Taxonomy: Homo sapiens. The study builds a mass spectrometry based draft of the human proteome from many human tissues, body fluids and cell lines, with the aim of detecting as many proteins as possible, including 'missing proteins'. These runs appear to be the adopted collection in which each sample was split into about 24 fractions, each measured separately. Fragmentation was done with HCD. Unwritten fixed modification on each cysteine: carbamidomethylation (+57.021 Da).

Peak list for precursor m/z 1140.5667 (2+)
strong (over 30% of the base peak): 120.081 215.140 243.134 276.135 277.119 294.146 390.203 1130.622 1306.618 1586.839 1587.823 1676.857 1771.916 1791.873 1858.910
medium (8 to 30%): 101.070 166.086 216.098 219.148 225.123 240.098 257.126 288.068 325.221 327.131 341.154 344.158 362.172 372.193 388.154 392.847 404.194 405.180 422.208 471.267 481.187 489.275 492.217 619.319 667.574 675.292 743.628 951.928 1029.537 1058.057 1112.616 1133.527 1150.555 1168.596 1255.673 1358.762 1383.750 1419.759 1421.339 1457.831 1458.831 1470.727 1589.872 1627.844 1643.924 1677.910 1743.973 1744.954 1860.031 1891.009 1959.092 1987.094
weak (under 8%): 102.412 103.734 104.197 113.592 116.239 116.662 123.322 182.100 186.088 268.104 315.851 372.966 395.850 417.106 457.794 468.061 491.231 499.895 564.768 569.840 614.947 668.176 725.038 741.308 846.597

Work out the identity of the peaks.
101.070 immonium Q; 120.081 immonium F; 166.086 y1; 186.088 internal GQ; 215.140 a2; 216.098 internal QS; 225.123 b2-18; 243.134 b2; 257.126 internal QQ; 276.135 y2-18; 277.119 y2-17; 294.146 y2; 344.158 internal QSQ; 362.172 internal FVD; 372.193 b3-18; 390.203 b3; 404.194 y3-18; 405.180 y3-17; 422.208 y3; 471.267 b4-18; 489.275 b4; 491.231 y4-18; 492.217 y4-17; 1112.616 b10-18; 1130.622 b10; 1306.618 y11; 1586.839 b14; 1676.857 y15; 1771.916 b16; 1791.873 y16; 1858.910 b17

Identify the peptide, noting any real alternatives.
1. ELFVDSGLLRPMVEGQSQQF, probability 99%

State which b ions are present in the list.
b2, b3, b4, b10, b14, b16 and b17.

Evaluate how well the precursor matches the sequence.
Calculated m/z 1140.5701 implies an error of -3.0 ppm.